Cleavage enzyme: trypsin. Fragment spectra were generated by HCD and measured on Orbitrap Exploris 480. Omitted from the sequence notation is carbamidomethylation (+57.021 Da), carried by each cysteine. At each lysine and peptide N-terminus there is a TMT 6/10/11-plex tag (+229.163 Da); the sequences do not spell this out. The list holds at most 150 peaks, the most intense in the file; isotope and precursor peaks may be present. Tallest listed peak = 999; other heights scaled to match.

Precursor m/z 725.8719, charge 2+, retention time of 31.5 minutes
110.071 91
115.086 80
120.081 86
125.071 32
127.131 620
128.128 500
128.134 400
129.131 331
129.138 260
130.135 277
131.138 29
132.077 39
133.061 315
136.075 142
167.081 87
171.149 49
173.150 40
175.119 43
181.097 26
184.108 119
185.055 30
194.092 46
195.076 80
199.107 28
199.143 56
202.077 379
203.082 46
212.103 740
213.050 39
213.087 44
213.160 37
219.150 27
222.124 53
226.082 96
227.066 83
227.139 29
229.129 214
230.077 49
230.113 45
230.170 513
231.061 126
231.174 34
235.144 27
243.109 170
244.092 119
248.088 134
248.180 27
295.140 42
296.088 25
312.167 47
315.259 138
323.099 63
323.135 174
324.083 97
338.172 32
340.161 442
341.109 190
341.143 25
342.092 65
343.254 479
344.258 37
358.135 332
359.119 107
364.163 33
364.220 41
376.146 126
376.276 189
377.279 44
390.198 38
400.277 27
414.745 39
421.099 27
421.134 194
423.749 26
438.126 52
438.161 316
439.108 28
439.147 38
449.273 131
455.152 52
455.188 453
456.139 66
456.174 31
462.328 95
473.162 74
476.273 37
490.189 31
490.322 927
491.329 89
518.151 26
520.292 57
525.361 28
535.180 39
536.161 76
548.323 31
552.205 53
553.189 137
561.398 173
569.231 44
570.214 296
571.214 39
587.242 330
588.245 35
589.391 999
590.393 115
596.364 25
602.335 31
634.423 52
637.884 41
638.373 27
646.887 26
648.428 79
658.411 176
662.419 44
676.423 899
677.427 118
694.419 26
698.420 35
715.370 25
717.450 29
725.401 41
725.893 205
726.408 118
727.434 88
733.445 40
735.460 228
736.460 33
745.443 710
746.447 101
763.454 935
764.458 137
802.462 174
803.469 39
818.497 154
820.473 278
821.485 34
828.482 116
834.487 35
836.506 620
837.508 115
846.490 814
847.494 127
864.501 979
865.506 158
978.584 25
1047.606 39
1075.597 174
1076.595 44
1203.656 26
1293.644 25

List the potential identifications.
1) LFVSSTPNQDN (0.99)

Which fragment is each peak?
  589.391 b3+
  864.501 b6+
  763.454 b5+
  490.322 b2+
  676.423 b4+
  846.490 b6-H2O+
  212.103 int PN
  745.443 b5-H2O+
  127.131 reporter ion
  836.506 a6+
  230.170 cleaved tag
  128.128 reporter ion
  343.254 b1+
  455.188 int PNQD
  340.161 int PNQ
  128.134 reporter ion
  358.135 y3-H2O+
  129.131 reporter ion
  587.242 y5+
  133.061 y1+
  570.214 y5-NH3+
  130.135 reporter ion
  129.138 reporter ion
  735.460 a5+
  658.411 b4-H2O+
  1075.597 b8+
  561.398 a3+
  243.109 int NQ
  865.506 b6+ iso1
  315.259 a1+
  764.458 b5+ iso1
  248.088 y2+
  847.494 b6-H2O+ iso1
  376.146 y3+
  231.061 y2-NH3+
  184.108 int PN-CO
  244.092 int QD
  677.427 b4+ iso1
  837.508 a6+ iso1
  590.393 b3+ iso1
  359.119 y3-NH3+
  746.447 b5-H2O+ iso1
  462.328 a2+
  491.329 b2+ iso1
  120.081 immonium F
  648.428 a4+
  473.162 y4-NH3+
  230.077 y2-H2O+
  1076.595 b8+ iso1
  569.231 y5-H2O+
  571.214 y5-NH3+ iso1
  1047.606 a8+
  344.258 b1+ iso1
  588.245 y5+ iso1
  231.174 cleaved tag iso1
  736.460 a5+ iso1
  490.189 y4+
  131.138 reporter ion
  199.107 int TP
  1203.656 b9+
  181.097 int TP-H2O

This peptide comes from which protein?
Superoxide dismutase (EG352_16895, A0A1Z3W7F0, Chryseobacterium indologenes), residues 156 to 166 (not unique: other genes encoding it, 5).

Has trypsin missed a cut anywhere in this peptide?
The peptide contains none.

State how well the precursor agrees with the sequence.
From the calculated m/z, 725.8724, an error of -0.7 ppm follows.

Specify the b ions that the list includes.
b1, b2, b3, b4, b5, b6, b8 and b9.